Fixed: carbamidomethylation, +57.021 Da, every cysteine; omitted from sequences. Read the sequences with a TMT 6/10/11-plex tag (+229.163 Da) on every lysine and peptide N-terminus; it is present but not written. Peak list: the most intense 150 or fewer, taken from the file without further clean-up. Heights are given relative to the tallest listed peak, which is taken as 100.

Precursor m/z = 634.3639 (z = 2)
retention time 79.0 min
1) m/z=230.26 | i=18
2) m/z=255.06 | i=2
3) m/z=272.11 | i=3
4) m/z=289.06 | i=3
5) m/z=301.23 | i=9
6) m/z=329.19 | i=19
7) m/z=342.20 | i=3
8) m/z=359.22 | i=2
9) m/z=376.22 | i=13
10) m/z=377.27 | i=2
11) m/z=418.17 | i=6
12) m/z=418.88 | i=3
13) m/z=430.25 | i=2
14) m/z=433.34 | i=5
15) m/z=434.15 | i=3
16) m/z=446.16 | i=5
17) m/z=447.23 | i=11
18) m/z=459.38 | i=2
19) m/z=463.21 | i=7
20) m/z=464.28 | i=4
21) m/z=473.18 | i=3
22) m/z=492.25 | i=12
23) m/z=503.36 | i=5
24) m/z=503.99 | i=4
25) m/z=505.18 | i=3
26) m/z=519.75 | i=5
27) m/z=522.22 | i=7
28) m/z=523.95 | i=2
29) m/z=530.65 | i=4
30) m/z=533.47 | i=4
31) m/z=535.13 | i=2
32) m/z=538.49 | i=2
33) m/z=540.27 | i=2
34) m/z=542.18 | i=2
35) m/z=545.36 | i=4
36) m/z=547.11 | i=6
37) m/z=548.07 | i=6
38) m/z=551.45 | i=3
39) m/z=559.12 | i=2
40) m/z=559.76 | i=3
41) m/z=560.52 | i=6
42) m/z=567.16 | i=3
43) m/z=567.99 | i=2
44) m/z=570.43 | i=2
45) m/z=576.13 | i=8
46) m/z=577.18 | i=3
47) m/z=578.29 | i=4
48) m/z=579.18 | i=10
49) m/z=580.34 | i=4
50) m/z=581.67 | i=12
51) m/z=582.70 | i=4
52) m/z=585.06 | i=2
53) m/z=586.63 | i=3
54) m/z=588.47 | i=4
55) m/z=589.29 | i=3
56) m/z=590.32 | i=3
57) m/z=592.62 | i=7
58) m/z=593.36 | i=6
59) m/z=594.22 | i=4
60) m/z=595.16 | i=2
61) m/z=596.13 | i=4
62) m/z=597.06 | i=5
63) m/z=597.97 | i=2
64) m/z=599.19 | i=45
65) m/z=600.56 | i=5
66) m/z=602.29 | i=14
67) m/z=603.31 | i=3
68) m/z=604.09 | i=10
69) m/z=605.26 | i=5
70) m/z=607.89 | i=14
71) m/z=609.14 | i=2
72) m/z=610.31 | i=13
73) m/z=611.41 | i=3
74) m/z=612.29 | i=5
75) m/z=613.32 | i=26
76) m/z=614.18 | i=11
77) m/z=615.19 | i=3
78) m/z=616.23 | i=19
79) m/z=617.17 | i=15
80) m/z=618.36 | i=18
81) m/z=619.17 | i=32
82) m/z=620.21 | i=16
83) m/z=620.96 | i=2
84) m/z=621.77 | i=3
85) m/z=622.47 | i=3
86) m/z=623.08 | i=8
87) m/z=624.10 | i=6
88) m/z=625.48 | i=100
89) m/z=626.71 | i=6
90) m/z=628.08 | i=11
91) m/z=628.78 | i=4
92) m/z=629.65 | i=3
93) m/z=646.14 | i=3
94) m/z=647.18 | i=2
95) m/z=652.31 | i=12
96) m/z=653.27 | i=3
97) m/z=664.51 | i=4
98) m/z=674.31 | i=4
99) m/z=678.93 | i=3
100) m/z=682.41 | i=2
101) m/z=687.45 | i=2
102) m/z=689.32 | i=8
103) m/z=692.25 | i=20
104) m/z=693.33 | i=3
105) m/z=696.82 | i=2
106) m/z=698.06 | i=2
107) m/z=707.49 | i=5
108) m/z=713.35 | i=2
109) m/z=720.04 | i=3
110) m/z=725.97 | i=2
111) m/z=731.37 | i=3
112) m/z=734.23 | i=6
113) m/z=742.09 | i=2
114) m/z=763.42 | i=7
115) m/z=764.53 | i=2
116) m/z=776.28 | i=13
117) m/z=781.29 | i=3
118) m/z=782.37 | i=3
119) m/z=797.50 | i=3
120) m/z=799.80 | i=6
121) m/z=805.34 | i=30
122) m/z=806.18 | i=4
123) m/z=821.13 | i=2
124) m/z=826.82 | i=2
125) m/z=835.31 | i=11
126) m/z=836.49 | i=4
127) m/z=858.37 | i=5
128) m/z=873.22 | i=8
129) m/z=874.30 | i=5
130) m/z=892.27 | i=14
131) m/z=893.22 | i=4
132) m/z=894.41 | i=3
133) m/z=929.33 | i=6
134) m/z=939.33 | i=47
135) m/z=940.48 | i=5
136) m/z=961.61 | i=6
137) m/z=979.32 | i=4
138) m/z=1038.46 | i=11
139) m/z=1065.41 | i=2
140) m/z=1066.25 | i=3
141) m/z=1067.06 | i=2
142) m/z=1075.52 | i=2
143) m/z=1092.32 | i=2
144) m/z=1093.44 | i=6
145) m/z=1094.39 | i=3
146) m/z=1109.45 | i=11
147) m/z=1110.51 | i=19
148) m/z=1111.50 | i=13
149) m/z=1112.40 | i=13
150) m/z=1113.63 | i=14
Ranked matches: {"VYSLLSSNR": "99%"}
Modified residues: only the fixed ones | Calculated mass: 1266.7135 Da | Organism: Mus musculus | Precursor neutral mass: 1266.713 Da | Order not fixed by the main ion series: none
Interpreted peaks: prec-H2O++ 625.48, y8 939.33, b5 805.34, b4 692.25, b1 329.19, b6 892.27, y7 776.28, b2 492.25, b3 579.18, a1 301.23, y5 576.13, y6 689.32, b8 1093.44, y8 isotope 940.48, b6 isotope 893.22, b5 isotope 806.18, b4-H2O 674.31, b3 isotope 580.34, y5 isotope 577.18, y2 289.06, b8 isotope 1094.39, b4 isotope 693.33, y5-NH3 559.12

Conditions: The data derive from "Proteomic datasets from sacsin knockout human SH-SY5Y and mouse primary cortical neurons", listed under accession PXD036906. The origin of the sample is Mus musculus. Digestion of the proteins employed trypsin. Precursor fragmentation: CID. Fragment m/z values are accurate only to about 0.5.